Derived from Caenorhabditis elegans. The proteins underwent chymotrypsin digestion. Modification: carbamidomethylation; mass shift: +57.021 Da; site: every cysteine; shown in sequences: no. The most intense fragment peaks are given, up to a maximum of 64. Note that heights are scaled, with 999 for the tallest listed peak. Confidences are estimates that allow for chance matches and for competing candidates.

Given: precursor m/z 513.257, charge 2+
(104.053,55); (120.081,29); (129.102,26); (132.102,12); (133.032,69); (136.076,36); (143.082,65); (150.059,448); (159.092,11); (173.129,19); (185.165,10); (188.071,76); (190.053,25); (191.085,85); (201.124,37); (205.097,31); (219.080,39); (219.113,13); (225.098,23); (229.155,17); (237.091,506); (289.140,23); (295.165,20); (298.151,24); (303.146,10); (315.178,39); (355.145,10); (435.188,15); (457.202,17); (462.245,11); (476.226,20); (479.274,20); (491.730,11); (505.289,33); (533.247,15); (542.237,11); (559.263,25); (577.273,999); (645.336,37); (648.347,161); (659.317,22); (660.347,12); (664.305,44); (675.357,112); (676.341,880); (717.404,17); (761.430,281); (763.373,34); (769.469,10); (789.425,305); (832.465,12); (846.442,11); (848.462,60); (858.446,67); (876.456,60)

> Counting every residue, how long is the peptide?
9 residues long.

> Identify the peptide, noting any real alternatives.
TGRFDVISM [99%]

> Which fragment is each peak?
m/z 104.053: Imm-M
m/z 120.081: Imm-F
m/z 150.059: y1
m/z 173.129: IS-CO internal
m/z 201.124: IS internal
m/z 219.080: y2-H2O
m/z 237.091: y2
m/z 289.140: b5^2
m/z 298.151: b3-NH3
m/z 315.178: b3
m/z 462.245: b4
m/z 476.226: GRFD internal
m/z 559.263: b5-H2O
m/z 577.273: b5
m/z 648.347: a6
m/z 659.317: b6-NH3
m/z 676.341: b6
m/z 761.430: a7
m/z 789.425: b7
m/z 848.462: a8
m/z 858.446: b8-H2O
m/z 876.456: b8

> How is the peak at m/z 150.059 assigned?
m/z 150.059 represents y1, namely the last residue (M), charge 1+.

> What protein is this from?
Alanine--glyoxylate aminotransferase 2, mitochondrial (CELE_T09B4.8, O02158), residues 122 to 130.